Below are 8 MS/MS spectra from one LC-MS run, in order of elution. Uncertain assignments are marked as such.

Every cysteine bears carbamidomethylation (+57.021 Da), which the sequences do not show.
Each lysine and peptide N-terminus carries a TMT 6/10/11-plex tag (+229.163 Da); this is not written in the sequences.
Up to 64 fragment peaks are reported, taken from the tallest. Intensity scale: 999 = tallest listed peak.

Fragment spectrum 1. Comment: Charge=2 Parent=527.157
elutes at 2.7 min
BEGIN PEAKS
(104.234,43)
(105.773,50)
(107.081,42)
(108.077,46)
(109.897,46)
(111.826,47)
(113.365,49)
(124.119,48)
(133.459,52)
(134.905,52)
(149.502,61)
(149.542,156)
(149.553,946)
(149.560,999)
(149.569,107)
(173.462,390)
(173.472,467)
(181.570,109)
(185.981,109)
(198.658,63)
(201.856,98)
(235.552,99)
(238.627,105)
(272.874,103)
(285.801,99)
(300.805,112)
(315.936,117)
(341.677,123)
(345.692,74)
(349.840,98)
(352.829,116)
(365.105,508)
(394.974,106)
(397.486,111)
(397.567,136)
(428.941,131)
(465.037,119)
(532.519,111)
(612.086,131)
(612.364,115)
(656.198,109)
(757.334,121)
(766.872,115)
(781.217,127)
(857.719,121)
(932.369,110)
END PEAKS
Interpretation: unassigned
Observed mass: 1052.299 Da

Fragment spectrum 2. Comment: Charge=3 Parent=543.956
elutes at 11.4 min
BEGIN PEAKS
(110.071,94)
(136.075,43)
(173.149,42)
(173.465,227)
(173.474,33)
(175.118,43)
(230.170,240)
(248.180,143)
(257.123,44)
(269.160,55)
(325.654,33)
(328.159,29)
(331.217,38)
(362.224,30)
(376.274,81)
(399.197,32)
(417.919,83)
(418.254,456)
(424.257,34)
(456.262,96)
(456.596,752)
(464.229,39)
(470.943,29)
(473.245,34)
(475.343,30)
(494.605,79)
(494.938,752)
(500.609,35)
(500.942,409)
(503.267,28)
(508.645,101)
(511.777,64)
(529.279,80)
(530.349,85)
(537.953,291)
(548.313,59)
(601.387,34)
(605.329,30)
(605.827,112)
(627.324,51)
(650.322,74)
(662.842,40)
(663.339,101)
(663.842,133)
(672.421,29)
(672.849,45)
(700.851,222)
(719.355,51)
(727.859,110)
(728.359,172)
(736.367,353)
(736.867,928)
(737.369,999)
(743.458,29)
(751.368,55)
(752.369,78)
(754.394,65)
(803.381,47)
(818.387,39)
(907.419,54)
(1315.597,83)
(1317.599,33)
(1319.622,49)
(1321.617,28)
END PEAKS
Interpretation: unassigned
Observed mass: 1628.846 Da

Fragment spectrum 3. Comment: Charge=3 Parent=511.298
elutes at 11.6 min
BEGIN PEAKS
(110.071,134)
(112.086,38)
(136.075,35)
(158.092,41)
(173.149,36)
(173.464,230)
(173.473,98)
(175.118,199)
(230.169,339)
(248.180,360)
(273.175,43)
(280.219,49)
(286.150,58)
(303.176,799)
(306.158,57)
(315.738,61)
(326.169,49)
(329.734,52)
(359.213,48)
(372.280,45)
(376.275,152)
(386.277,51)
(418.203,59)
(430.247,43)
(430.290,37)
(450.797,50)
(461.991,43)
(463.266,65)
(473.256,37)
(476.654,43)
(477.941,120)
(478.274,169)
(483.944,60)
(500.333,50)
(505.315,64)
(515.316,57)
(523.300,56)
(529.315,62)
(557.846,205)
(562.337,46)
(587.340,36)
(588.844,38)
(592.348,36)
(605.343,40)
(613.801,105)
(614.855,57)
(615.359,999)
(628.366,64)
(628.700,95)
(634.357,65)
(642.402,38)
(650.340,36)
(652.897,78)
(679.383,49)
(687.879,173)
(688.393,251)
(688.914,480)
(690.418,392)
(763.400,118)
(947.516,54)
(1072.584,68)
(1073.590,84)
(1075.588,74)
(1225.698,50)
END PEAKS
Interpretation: EAVLKDDQR
Estimated confidence: secure
Competing matches: none in contention
Modifications: only the fixed ones; Share of listed intensity explained: 40%; Bond coverage: 8 of 8; Observed mass: 1530.872 Da
What each peak is: 112.086 [immonium R-NH3]; 158.092 [y1-NH3]; 175.118 [y1]; 230.169 [cleaved tag]; 286.150 [y2-NH3]; 303.176 [y2]; 359.213 [b1]; 418.203 [y3]; 430.247 [b2]; 500.333 [b5++]; 529.315 [b3]; 557.846 [b6++]; 587.340 [y8++]; 615.359 [b7++]; 642.402 [b4]; 679.383 [b8++]

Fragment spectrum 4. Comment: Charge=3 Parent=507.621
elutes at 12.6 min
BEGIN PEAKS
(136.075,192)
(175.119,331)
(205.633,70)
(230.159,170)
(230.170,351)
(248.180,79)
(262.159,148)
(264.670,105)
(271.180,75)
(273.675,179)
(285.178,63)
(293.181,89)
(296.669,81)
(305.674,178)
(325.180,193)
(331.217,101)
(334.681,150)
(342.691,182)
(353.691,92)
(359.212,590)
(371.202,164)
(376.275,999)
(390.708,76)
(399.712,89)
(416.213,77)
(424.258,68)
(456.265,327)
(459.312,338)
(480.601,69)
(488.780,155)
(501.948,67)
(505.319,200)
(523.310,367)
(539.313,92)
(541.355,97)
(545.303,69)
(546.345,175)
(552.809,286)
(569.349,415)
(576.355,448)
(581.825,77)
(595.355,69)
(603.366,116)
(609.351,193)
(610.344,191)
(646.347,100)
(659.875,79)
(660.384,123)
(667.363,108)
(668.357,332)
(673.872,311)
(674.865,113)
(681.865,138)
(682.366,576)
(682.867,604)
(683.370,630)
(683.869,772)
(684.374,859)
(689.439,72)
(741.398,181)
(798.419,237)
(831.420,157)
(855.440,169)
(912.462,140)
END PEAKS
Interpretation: EMKEQLER
Estimated confidence: favoured
Competing matches: HTAEYIAEK as its M+1 isotope (outside chance)
Observed mass: 1519.841 Da
What each peak is, assuming the first: 175.119 [y1]; 230.170 [cleaved tag]; 331.217 [a1]; 359.212 [b1]; 424.258 [b3++]; 488.780 [b4++]; 501.948 [precursor-NH3+++]; 545.303 [y4]; 552.809 [b5++]; 581.825 [y7++]; 609.351 [b6++]; 673.872 [b7++]

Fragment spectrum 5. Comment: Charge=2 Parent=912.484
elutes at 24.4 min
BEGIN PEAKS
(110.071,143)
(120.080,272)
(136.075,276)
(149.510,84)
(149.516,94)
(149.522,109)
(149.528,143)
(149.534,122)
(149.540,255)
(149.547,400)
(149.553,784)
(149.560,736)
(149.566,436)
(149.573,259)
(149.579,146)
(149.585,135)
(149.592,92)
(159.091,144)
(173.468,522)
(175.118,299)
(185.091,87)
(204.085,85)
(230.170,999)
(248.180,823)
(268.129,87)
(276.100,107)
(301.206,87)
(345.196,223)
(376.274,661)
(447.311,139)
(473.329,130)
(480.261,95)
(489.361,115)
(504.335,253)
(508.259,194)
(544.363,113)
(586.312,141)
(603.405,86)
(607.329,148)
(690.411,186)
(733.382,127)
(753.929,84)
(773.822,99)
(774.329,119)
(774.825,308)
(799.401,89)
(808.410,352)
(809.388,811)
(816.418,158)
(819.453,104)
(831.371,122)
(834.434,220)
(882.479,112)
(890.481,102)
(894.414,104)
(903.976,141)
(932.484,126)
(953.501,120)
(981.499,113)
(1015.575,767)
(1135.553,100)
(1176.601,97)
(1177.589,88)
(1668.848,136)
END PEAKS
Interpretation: DYVSDPVEWQK
Estimated confidence: probable
Competing matches: none in contention
Modifications: only the fixed ones; Share of listed intensity explained: 33%; Bond coverage: 8 of 10; Observed mass: 1822.953 Da
What each peak is: 136.075 [immonium Y]; 159.091 [immonium W]; 230.170 [cleaved tag]; 345.196 [b1]; 376.274 [y1]; 480.261 [a2]; 504.335 [y2]; 508.259 [b2]; 607.329 [b3]; 690.411 [y3]; 809.388 [b5]; 819.453 [y4]; 1015.575 [y6]

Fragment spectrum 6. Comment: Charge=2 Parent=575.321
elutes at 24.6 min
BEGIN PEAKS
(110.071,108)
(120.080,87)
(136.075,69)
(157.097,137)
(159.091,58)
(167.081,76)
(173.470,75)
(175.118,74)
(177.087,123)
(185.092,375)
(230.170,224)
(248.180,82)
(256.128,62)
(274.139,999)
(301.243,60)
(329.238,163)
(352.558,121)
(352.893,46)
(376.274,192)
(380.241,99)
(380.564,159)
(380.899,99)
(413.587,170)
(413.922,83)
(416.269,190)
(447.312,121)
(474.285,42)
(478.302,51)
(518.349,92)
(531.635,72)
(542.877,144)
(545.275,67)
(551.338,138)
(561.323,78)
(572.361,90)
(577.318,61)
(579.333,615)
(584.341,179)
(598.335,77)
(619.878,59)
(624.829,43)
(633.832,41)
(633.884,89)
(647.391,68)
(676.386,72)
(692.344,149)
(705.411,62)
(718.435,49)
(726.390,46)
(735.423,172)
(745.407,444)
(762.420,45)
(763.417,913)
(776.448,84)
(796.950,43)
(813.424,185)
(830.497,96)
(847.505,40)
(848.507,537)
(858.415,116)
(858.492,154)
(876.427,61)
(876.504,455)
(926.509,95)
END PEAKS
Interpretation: VSYPSLPSA
Estimated confidence: secure
Competing matches: none in contention
Modifications: only the fixed ones; Share of listed intensity explained: 61%; Bond coverage: 7 of 8; Observed mass: 1148.627 Da
What each peak is: 136.075 [immonium Y]; 157.097 [int(PS-CO)]; 167.081 [int(PS-H2O)]; 177.087 [y2]; 185.092 [int(PS)]; 230.170 [cleaved tag]; 256.128 [y3-H2O]; 274.139 [y3]; 301.243 [a1]; 329.238 [b1]; 416.269 [b2]; 551.338 [a3]; 561.323 [b3-H2O]; 579.333 [b3]; 676.386 [b4]; 735.423 [a5]; 745.407 [b5-H2O]; 763.417 [b5]; 848.507 [a6]; 858.492 [b6-H2O]; 876.504 [b6]

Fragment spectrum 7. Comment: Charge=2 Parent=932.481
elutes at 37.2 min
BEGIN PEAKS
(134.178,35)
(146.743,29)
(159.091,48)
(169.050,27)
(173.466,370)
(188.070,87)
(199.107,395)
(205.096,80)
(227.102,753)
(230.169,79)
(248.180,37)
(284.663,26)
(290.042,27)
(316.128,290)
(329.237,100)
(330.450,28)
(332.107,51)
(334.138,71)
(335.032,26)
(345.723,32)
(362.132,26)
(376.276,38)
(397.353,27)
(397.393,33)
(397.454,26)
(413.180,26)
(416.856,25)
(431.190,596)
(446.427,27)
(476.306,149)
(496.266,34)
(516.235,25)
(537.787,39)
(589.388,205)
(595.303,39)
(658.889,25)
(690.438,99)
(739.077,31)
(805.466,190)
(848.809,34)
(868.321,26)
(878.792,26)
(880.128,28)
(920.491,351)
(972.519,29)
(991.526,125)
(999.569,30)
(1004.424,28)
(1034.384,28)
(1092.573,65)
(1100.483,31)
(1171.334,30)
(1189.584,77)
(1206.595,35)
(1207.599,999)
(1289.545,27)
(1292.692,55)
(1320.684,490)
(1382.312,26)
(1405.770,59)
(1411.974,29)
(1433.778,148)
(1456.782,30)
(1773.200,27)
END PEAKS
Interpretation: none found
Observed mass: 1862.947 Da

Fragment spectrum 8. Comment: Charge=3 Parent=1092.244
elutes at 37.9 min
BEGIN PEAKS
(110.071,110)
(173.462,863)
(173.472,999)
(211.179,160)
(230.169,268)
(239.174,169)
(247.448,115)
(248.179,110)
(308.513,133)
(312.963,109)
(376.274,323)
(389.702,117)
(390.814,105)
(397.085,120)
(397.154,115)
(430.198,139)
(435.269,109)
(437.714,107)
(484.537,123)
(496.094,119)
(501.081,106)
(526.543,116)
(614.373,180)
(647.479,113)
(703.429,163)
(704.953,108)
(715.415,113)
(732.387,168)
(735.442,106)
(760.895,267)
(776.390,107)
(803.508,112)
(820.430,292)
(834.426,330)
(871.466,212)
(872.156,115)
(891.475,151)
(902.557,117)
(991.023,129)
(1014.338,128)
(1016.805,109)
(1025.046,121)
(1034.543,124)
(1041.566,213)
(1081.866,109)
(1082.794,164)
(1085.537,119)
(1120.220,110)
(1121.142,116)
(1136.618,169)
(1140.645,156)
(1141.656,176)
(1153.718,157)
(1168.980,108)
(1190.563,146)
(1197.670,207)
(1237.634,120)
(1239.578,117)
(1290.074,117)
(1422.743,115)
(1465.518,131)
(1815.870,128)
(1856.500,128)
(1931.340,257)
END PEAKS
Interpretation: unidentified
Observed mass: 3273.710 Da

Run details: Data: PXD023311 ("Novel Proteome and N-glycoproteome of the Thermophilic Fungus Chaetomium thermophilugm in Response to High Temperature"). The sample was taken from Thermochaetoides thermophila. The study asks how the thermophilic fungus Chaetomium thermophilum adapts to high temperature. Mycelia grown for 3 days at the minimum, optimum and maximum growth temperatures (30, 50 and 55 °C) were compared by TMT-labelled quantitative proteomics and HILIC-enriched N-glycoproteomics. Recorded for this sample: strain: CGMCC 3.17990; material: mycelium; medium: CCM medium; time: 3 days growth; temperature: 30, 50 and 55 °C mixed in one TMT set; fraction: 10. Digest: trypsin. Instrument: Q Exactive Plus (fragmentation by HCD).